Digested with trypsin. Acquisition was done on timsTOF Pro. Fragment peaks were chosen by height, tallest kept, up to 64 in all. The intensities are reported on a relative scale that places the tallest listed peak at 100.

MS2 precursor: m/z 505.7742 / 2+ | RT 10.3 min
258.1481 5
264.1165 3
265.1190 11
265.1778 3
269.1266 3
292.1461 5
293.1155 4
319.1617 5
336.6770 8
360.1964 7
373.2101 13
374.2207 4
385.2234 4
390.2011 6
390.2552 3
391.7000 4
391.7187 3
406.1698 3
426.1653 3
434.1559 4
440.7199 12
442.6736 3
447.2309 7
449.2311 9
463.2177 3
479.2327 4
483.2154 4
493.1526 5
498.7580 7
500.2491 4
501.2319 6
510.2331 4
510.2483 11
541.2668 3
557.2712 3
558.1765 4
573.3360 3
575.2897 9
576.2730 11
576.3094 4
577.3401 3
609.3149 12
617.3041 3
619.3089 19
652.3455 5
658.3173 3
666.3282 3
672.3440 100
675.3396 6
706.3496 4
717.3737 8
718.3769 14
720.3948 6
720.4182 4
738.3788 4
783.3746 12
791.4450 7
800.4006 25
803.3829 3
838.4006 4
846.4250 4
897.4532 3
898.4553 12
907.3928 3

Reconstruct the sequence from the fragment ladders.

Precursor m/z 505.7742, charge 2+, neutral mass 1009.534 Da.

The y ions, taken from the C-terminus, build up from water plus a proton (19.018):
y? 360.1964: +341.1786 = a stretch that the mass alone does not identify
y? 447.2309: +87.0345 = S
y? 575.2897: +128.0588 = Q
y? 672.3440: +97.0543 = P
y? 800.4006: +128.0566 = Q
y? 897.4532: +97.0526 = P
Delta mass, final y ion to intact peptide (MH+): 113.09 = L/I

Combined: LPQPQS{341.1786}. These steps give only the mass of each gap. L = Leu or Ile.

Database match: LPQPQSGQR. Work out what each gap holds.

341.1786 Da is GQR, whose residues add up to 341.181.
Total: 1009.530 Da calculated, 1009.534 Da from the precursor.

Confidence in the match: firm
Marked peaks: y3 +GQR at 360.20, y4 +S at 447.23, y5 +Q at 575.29, y6 +P at 672.34, y6(2+) at 336.68, y7 +Q at 800.40, y8 +P at 897.45, y8(2+) at 449.23, y7-17 at 783.37, y7-18(2+) at 391.70, y8-17(2+) at 440.72